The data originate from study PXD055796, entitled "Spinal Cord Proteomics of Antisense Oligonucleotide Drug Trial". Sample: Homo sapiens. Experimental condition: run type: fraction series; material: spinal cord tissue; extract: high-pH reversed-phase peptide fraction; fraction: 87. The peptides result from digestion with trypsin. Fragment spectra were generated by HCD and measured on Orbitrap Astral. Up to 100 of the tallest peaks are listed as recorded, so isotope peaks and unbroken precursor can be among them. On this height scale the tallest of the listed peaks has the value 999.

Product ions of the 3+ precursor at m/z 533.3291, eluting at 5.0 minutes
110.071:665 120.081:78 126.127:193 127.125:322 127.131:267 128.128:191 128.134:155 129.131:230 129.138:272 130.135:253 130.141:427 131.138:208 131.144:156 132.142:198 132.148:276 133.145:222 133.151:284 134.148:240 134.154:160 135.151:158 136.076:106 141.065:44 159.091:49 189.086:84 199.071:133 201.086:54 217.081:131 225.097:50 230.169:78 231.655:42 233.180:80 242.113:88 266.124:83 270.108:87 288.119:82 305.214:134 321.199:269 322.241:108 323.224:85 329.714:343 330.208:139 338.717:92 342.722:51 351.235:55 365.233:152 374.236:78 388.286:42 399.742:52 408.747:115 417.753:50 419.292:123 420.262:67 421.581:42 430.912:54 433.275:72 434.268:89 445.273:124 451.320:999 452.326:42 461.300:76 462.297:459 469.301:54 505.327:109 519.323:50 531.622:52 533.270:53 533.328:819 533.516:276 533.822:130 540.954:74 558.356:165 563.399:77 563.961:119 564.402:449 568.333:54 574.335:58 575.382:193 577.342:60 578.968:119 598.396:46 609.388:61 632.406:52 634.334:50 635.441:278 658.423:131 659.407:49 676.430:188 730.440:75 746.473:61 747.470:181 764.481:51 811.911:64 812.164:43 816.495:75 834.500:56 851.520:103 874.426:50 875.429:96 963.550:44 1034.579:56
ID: [+304.2071]-R[+0.9840]ITASEALK[+304.2071] (prob. 90%)
Formula: C58[13C]14H126N14[15N]4O21; Calculated monoisotopic mass: 1596.9696 Da; Matched intensity: 71%; Bond coverage: 8 of 8; Source protein: Calcium/calmodulin-dependent protein kinase type II subunit delta (CAMK2D, Q13557); Protein positions: 260-268; Taxon: Homo sapiens; Residues whose order the peaks leave open: none
Identified fragments:
* 126.127 = reporter ion
* 127.125 = reporter ion
* 127.131 = reporter ion
* 128.128 = reporter ion
* 128.134 = reporter ion
* 129.131 = reporter ion
* 129.138 = reporter ion
* 130.135 = reporter ion
* 130.141 = reporter ion
* 131.138 = reporter ion
* 131.144 = reporter ion
* 132.142 = reporter ion
* 132.148 = reporter ion
* 133.145 = reporter ion
* 133.151 = reporter ion
* 134.148 = reporter ion
* 134.154 = reporter ion
* 135.151 = reporter ion
* 189.086 = int SE-CO
* 199.071 = int SE-H2O
* 201.086 = int EA
* 217.081 = int SE
* 231.655 = b1^2
* 270.108 = int ASE-H2O
* 288.119 = int ASE
* 305.214 = cleaved tag
* 329.714 = b3-H2O^2
* 330.208 = b3-NH3^2
* 338.717 = b3^2
* 365.233 = b4-H2O^2
* 374.236 = b4^2
* 408.747 = b5-H2O^2
* 417.753 = b5^2
* 451.320 = y1
* 452.326 = y1 M+1
* 462.297 = b1
* 533.328 = prec^3
* 558.356 = b2-NH3
* 564.402 = y2
* 574.335 = b8^2
* 575.382 = b2
* 635.441 = y3
* 658.423 = b3-H2O
* 659.407 = b3-NH3
* 676.430 = b3
* 730.440 = b4-NH3
* 746.473 = y4-H2O
* 747.470 = b4
* 764.481 = y4
* 816.495 = b5-H2O
* 834.500 = b5
* 851.520 = y5
* 963.550 = b6
* 1034.579 = b7